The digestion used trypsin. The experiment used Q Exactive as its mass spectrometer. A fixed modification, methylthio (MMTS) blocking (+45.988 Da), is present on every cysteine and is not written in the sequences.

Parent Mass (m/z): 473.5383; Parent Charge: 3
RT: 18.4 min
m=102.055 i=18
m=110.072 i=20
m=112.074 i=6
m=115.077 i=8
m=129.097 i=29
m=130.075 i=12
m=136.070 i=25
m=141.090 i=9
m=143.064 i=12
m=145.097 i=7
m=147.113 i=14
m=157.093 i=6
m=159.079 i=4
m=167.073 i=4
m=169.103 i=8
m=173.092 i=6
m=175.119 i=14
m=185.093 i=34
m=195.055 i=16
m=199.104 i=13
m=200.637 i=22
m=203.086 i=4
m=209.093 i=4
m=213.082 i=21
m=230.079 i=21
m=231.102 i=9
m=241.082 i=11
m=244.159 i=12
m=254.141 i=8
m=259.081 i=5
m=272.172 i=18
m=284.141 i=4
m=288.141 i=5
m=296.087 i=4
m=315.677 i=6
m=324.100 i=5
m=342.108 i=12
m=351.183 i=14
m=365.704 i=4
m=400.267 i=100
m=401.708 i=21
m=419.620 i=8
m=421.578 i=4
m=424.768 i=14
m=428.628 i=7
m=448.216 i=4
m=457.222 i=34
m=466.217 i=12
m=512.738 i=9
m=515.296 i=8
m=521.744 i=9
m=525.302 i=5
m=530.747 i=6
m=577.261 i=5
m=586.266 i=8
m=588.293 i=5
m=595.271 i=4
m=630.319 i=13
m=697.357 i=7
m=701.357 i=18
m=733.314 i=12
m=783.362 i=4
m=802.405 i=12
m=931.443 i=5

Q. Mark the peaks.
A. [(147.11, "y1 +K"), (400.27, "y3 +PR"), (200.64, "y3^2"), (515.30, "y4 +D"), (630.32, "y5 +D"), (701.36, "y6 +A"), (351.18, "y6^2"), (802.41, "y7 +T"), (401.71, "y7^2"), (931.44, "y8 +E"), (530.75, "y9^2 +E"), (595.27, "y10^2 +E"), (230.08, "b2 +DN"), (457.22, "y8-18^2"), (521.74, "y9-18^2"), (586.27, "y10-18^2"), (102.06, "immonium E")]

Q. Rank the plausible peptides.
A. DNEEETADDPRK
Estimated confidence: 99%

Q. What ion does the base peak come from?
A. m/z 400.267 is due to y3, that is, the last 3 residues (PRK), charge 1+.

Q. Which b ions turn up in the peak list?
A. b2.

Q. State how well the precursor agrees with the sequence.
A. Error in ppm: -1.9 (calculated m/z 473.5392).